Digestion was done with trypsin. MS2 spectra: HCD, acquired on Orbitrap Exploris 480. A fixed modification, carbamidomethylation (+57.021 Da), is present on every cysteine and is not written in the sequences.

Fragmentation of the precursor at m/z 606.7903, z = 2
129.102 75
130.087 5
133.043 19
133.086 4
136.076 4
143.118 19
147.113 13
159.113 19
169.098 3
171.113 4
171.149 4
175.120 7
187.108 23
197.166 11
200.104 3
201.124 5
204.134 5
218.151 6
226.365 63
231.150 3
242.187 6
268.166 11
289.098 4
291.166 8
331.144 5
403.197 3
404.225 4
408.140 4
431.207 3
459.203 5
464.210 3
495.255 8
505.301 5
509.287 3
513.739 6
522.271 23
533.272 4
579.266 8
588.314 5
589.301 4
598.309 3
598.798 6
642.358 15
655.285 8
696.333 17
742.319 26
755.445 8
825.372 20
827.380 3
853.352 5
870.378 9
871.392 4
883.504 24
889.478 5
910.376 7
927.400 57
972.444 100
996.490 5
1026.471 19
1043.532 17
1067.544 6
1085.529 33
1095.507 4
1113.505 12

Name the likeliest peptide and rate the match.
VSVGQSCGFSGK
Certainty: 99%

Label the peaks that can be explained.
{"147.11": "y1", "204.13": "y2", "291.17": "y3", "495.26": "y5", "655.29": "y6", "742.32": "y7", "870.38": "y8", "927.40": "y9", "1026.47": "y10", "513.74": "y10 2+", "1113.51": "y11", "187.11": "b2", "129.10": "y1-H2O", "130.09": "y1-NH3", "853.35": "y8-NH3", "910.38": "y9-NH3", "169.10": "b2-H2O", "268.17": "b3-H2O", "159.11": "a2", "133.04": "C(cam) immonium"}
Another precursor seems to contribute: GLCGAIHSSIAK, 2+, precursor 607.32. Ions: b2 171.11, y2 218.15, b3 331.14, b5 459.20, y5 505.30, y6 642.36, y7 755.45, y9 883.50, b10 996.49, y10 1043.53